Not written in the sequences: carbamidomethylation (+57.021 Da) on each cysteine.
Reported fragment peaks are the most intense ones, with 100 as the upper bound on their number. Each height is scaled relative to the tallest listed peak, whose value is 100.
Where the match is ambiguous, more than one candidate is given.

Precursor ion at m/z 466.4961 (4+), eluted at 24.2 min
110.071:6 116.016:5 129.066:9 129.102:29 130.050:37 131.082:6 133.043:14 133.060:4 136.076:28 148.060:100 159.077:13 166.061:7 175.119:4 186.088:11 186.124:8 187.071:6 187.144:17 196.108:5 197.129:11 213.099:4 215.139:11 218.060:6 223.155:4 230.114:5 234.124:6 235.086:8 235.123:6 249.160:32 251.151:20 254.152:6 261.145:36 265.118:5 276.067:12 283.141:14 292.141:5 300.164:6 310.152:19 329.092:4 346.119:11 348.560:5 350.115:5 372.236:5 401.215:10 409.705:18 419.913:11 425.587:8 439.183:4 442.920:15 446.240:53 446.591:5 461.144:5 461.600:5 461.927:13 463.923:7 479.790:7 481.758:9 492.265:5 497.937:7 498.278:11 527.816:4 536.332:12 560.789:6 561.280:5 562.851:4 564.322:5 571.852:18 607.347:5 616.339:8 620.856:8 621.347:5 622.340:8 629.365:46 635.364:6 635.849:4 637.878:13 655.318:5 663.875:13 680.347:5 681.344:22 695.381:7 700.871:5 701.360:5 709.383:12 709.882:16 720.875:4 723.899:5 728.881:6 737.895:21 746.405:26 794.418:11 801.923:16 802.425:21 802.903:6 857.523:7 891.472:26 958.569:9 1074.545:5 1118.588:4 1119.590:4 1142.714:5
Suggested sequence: NGKTSKKITIADCGQLE
Posterior probability: 99%
Mods: only the fixed ones; Elemental formula: C77H135N23O28S; Theoretical neutral mass: 1861.9568 Da; Explained intensity: 40%; Bonds covered: 12 of 16; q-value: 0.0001; Source protein: Peptidyl-prolyl cis-trans isomerase A (PPIA, P62937); Protein's organism: Homo sapiens; Residues the ladder does not order: N1-K3, S5-K6, K7-I8
Fragment assignments:
y1-H2O: 130.050
C(cam) immonium: 133.043
y1: 148.060
y2: 261.145
b3-NH3: 283.141
b3: 300.164
internal CGQ: 346.119
b4: 401.215
b12³⁺: 419.913
internal DCGQ: 461.144
b9²⁺: 479.790
b14³⁺: 492.265
b10-NH3²⁺: 527.816
b10²⁺: 536.332
b11-H2O²⁺: 562.851
b11²⁺: 571.852
b6: 616.339
b12-NH3²⁺: 620.856
b12²⁺: 629.365
b13-NH3²⁺: 700.871
b13²⁺: 709.383
b13²⁺ iso1: 709.882
b14-H2O²⁺: 728.881
b14²⁺: 737.895
b15²⁺: 801.923
b15²⁺ iso1: 802.425
b8: 857.523
b9: 958.569

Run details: Sample from Homo sapiens. Recorded for this sample: strain: HAP1; material: cells; genotype: ADO knockout, transfected with JUNB-FLAG plasmid; health: chronic myelogenous leukemia derived cell line; treatment: non-targeting control siRNA; dose: 25 nM siRNA; medium: IMDM; extract: JUNB-FLAG immunoprecipitation (Flag-Trap), Arg-C digest. Mass spectrometer Orbitrap Eclipse, fragmentation HCD.